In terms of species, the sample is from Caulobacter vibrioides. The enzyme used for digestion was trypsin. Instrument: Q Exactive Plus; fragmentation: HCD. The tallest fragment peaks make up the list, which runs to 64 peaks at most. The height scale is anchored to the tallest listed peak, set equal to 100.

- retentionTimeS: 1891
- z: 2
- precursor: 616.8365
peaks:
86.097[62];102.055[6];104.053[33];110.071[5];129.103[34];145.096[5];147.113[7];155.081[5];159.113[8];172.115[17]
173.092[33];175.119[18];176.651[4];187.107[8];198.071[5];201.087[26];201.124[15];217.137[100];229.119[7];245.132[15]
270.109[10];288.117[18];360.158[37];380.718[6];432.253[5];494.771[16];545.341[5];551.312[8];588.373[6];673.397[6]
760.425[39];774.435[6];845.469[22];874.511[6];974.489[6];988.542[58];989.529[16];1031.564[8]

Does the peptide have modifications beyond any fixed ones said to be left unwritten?
No modifications to list.

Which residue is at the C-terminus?
The residue is arginine (R).

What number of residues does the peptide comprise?
The peptide is 10 residues long.

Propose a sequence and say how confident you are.
MIDLSQIKER
Estimated probability: 99%

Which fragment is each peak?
{"86.10": "imm. L/I", "102.06": "imm. E", "104.05": "imm. M", "175.12": "y1", "201.12": "int LS", "217.14": "a2", "229.12": "int ID", "245.13": "b2", "360.16": "b3", "380.72": "y6^2+", "432.25": "y3", "494.77": "y8^2+", "545.34": "y4", "551.31": "y9^2+", "673.40": "y5", "760.43": "y6", "988.54": "y8"}

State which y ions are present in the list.
y1, y3, y4, y5, y6, y8 and y9.

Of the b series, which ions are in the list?
b2 and b3.

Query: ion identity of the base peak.
m/z: 217.137 | Ion: a2 | Description: the first 2 residues (MI), charge 1+, minus CO

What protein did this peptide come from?
DUF2171 domain-containing protein (CCNA_01601, A0A0H3C7U6), residues 1 to 10.